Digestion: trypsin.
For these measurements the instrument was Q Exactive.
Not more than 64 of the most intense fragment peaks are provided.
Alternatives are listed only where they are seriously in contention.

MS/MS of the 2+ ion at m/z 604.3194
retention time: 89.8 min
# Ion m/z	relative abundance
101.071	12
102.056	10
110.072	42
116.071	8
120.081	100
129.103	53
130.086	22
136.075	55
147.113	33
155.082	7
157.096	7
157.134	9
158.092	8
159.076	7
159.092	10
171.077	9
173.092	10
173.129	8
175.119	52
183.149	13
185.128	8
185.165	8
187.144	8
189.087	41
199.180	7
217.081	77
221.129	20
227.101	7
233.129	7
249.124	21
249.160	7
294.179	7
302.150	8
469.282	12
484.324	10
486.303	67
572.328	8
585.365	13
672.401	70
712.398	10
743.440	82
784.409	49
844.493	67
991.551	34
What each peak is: {"175.119": "y1", "486.303": "y4", "585.365": "y5", "672.401": "y6", "743.440": "y7", "844.493": "y8", "991.551": "y9", "217.081": "b2", "158.092": "y1-NH3", "469.282": "y4-NH3", "189.087": "a2", "155.082": "internal TA-H2O", "159.076": "internal AS", "173.092": "internal TA", "221.129": "internal FT-CO", "249.124": "internal FT", "102.056": "immonium E", "120.081": "immonium F"}
Peptide matches:
#1 SEFTASVPLTR 0.99
PTMs: none
Molecular formula: C53H86N14O18
Calculated monoisotopic mass: 1206.6245 Da
Precursor mass error: -0.2 ppm
Intensity explained: 62%
Cleavages seen: 7 of 10
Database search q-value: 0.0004
Precursor neutral mass: 1206.624 Da
Stretches of unproven order: S1-E2, P8-T10